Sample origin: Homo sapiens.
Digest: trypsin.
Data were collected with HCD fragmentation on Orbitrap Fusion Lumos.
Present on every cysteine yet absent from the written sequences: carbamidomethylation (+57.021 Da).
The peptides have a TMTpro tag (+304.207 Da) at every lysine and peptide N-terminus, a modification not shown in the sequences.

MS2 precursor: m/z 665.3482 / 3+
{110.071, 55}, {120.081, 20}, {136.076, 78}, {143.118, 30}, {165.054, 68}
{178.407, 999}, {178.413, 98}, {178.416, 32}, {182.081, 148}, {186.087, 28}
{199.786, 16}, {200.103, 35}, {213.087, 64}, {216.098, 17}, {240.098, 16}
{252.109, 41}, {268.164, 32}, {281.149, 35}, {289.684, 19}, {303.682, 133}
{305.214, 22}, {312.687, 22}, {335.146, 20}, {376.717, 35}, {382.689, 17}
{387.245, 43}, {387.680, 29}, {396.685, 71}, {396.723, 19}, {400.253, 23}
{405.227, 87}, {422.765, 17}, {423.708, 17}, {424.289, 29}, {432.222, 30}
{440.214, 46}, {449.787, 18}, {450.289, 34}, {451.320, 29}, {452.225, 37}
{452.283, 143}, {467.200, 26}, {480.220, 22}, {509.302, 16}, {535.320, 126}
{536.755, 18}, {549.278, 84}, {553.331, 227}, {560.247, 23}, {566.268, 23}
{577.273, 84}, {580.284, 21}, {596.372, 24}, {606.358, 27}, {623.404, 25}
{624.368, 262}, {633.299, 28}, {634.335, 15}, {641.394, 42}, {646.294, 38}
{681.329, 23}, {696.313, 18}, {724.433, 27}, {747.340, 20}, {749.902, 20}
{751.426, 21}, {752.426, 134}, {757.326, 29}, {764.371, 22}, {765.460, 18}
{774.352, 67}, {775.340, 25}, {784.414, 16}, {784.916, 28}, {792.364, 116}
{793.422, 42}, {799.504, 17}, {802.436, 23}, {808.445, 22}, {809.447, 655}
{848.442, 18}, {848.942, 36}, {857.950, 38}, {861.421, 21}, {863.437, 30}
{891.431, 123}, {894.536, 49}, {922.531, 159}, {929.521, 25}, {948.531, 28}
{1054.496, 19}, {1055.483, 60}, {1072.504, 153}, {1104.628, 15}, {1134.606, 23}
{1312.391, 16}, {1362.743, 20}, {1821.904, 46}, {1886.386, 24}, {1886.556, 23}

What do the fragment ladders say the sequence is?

The precursor m/z of 665.3482 at charge 3+ translates to a neutral mass of 1993.023 Da.

Start at 19.018 (water plus a proton) and follow the y series from the C-terminus:
y1 182.081: +163.063 = Y
y2 281.149: +99.068 = V
y? 633.299: +352.150 = a gap that this step does not resolve
y? 747.340: +114.041 = N
y? 1072.504: +325.164 = a gap that this step does not resolve
End of the y ladder to MH+: 921.53 = a gap that this step does not resolve

b ions: N-terminus first, starting mass one proton (1.007):
b1 452.283: +451.276 = F with the terminal +304.21
b2 553.331: +101.048 = T
b3 624.368: +71.037 = A
b4 752.426: +128.058 = Q
b5 809.447: +57.021 = G
b6 922.531: +113.084 = L/I
b8 1134.606: +212.075 = a gap that fits D + P (order open)

Joining the ladders at b 1134.606 and y 747.340: 113.09 = L/I

So far the sequence reads FTAQGL<gap 212.075>LN<gap 352.150>VY, with masses in place of the unread parts. I and L are not distinguished.

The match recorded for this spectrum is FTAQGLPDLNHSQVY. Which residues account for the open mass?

212.075 Da is PD, whose residues add up to 212.080.
352.150 Da is HSQ, whose residues add up to 352.150.
Peptide mass: 1993.023 Da (calculated).

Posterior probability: 0.99
Fragment ions: [(110.071, "Imm-H"), (120.081, "Imm-F"), (136.076, "Imm-Y"), (182.081, "y1"), (186.087, "int QG"), (200.103, "int AQ"), (213.087, "int PD"), (216.098, "int SQ"), (252.109, "int NH"), (268.164, "int GLP"), (281.149, "y2"), (305.214, "tag ion"), (424.289, "a1"), (440.214, "int PDLN"), (452.225, "int LNHS"), (452.283, "b1"), (467.200, "int NHSQ"), (480.220, "int DLNH"), (535.320, "b2-H2O"), (536.755, "y9(2+)"), (553.331, "b2"), (577.273, "int PDLNH"), (596.372, "a3"), (606.358, "b3-H2O"), (624.368, "b3"), (633.299, "y5"), (724.433, "a4"), (747.340, "y6"), (749.902, "b11(2+)"), (752.426, "b4"), (784.414, "b12-H2O(2+)"), (784.916, "b12-H2O(2+) iso1"), (793.422, "b12(2+)"), (809.447, "b5"), (848.442, "b13-H2O(2+)"), (848.942, "b13-NH3(2+)"), (894.536, "a6"), (922.531, "b6"), (1054.496, "y9-H2O"), (1055.483, "y9-NH3"), (1072.504, "y9"), (1134.606, "b8")]